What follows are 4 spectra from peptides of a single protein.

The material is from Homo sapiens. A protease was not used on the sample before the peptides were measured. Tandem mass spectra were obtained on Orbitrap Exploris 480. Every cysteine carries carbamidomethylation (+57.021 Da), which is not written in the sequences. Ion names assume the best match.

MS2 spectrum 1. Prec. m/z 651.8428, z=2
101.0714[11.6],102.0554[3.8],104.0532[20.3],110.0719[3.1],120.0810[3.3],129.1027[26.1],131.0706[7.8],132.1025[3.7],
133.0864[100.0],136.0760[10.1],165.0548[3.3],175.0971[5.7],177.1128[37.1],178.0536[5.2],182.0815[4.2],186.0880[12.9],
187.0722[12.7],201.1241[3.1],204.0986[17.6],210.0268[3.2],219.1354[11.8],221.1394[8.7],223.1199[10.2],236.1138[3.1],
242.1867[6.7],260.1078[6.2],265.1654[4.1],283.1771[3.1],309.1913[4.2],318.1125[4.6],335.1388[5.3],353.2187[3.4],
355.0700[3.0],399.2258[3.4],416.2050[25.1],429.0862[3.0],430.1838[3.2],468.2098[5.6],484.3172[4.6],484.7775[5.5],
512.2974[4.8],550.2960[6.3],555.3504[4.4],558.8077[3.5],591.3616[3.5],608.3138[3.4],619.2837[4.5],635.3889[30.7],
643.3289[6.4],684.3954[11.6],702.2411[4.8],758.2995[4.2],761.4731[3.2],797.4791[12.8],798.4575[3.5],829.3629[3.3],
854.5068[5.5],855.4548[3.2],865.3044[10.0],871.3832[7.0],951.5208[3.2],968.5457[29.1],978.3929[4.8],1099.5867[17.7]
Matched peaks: 101.07 Q immonium; 102.06 E immonium; 104.05 M immonium; 186.09 y2-H2O; 187.07 y2-NH3; 204.10 y2; 242.19 b2; 318.11 y3-NH3; 335.14 y3; 484.32 b4; 484.78 b9²⁺; 550.30 b10²⁺; 555.35 b5; 619.28 y6; 643.33 precursor-NH3²⁺; 684.40 b6; 797.48 b7; 854.51 b8; 951.52 b9-NH3; 968.55 b9; 1099.59 b10
Interpretation: LKLEAELGNMQG
Reliability: 0.99

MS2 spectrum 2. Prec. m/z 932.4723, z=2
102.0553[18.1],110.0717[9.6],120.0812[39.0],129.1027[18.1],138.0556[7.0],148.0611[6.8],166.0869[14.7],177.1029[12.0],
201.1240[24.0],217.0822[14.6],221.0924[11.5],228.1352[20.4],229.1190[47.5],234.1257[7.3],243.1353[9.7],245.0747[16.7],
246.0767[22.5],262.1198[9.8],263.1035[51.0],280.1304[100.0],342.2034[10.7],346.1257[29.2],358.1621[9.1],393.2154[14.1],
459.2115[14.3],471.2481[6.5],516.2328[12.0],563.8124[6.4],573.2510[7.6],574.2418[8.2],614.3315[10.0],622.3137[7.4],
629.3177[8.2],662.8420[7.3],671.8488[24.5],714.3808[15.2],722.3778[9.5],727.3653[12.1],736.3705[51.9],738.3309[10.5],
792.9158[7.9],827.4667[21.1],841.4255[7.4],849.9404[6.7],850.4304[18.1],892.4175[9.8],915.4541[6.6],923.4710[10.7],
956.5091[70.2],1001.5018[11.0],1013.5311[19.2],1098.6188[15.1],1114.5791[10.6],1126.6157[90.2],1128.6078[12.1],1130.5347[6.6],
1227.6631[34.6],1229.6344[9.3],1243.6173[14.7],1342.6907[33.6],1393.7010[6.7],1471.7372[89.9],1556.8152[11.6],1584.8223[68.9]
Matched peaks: 102.06 E immonium; 120.08 F immonium; 166.09 y1; 201.12 a2; 217.08 int(ES); 228.14 int(IN); 229.12 b2; 243.14 int(EL); 262.12 y2-H2O; 263.10 y2-NH3; 280.13 y2; 342.20 b3; 346.13 int(TDE); 358.16 int(DEI); 393.22 y3; 459.21 int(ELES); 471.25 b4; 563.81 b10²⁺; 614.33 b11²⁺; 662.84 b12-H2O²⁺; 671.85 b12²⁺; 714.38 b6; 727.37 b13-H2O²⁺; 736.37 b13²⁺; 738.33 y6; 792.92 b14²⁺; 827.47 b7; 841.43 b15-NH3²⁺; 849.94 b15²⁺; 923.47 precursor-H2O²⁺; 956.51 b8; 1013.53 b9; 1098.62 a10; 1126.62 b10; 1227.66 b11; 1342.69 b12; 1393.70 y12; 1471.74 b13; 1556.82 a14; 1584.82 b14
Interpretation: VELESRLEGLTDEINF
Reliability: 0.99

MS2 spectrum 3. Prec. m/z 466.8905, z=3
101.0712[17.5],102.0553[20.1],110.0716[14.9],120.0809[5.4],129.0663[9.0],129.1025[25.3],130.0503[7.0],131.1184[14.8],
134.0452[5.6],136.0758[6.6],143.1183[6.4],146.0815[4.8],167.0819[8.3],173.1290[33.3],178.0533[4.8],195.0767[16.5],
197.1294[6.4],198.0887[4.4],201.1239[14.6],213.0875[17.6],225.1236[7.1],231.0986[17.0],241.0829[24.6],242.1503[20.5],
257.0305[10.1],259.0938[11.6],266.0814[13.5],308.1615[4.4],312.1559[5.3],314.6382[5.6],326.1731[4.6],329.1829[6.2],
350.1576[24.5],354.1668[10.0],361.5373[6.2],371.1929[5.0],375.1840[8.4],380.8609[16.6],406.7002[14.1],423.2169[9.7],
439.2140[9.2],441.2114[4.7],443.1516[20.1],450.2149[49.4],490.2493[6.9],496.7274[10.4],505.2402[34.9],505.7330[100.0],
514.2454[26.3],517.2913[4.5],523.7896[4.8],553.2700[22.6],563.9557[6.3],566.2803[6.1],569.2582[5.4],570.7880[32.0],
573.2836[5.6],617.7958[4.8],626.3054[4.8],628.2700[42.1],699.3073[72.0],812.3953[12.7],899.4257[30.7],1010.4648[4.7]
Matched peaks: 101.07 Q immonium; 102.06 a1; 110.07 H immonium; 129.07 int(AG); 134.05 y1; 173.13 int(SL-CO); 201.12 int(SL); 231.10 a2; 241.08 b2-H2O; 242.15 int(LQ); 259.09 b2; 314.64 y6²⁺; 329.18 int(LQS); 350.16 y7²⁺; 354.17 b3-H2O; 371.19 int(ELQ); 380.86 y11³⁺; 406.70 y8²⁺; 441.21 y9-H2O²⁺; 443.15 y4; 450.21 y9²⁺; 505.24 y10-H2O²⁺; 505.73 y10-NH3²⁺; 514.25 y10²⁺; 569.26 b5-H2O; 570.79 y11²⁺; 626.31 y12-H2O²⁺; 628.27 y6; 699.31 y7; 812.40 y8; 899.43 y9; 1010.46 y10-NH3
Interpretation: EELQSLAGKHGDD
Reliability: 0.99

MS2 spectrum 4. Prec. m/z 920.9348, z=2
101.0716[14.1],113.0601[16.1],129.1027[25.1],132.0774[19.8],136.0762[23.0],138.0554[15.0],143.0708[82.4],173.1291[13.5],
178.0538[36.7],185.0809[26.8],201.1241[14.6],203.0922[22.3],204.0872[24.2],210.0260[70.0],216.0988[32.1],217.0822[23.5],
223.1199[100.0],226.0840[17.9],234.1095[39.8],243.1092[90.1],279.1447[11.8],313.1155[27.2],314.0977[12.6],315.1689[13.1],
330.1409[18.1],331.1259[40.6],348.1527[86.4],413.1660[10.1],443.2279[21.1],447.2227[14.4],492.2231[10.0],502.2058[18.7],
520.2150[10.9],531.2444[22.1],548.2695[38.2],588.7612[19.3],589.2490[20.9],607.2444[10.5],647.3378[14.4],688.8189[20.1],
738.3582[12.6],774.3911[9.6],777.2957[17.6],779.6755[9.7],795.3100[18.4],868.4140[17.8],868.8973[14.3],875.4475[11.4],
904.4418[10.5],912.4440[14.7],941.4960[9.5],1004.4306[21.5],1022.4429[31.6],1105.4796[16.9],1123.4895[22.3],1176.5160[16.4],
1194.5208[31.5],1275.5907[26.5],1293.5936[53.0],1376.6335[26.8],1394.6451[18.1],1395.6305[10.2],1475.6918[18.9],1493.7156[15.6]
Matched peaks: 101.07 Q immonium; 136.08 Y immonium; 173.13 int(VT-CO); 201.12 int(VT); 216.10 y2-H2O; 217.08 y2-NH3; 234.11 y2; 243.11 int(NQ); 315.17 int(TVN); 330.14 y3-H2O; 331.13 y3-NH3; 348.15 y3; 443.23 int(TVNQ); 447.22 y4; 492.22 a7; 502.21 b7-H2O; 520.22 b7; 531.24 y5-NH3; 548.27 y5; 607.24 b8; 647.34 y6; 777.30 b10-H2O; 795.31 b10; 1004.43 b13-H2O; 1022.44 b13; 1105.48 b14-H2O; 1123.49 b14; 1176.52 b15-H2O; 1194.52 b15; 1275.59 b16-H2O; 1293.59 b16; 1376.63 b17-H2O; 1394.65 b17; 1475.69 b18-H2O; 1493.72 b18
Interpretation: GGGYGGASGMGGITAVTVNQS
Reliability: 0.99

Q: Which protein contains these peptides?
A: Keratin, type II cytoskeletal 8 (KRT8, P05787).

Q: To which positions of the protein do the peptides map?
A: GGGYGGASGMGGITAVTVNQS (51-71), LKLEAELGNMQG (159-170), VELESRLEGLTDEINF (208-223), EELQSLAGKHGDD (287-299).

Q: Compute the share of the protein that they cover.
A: 13% of the protein: 62 of 483 residues.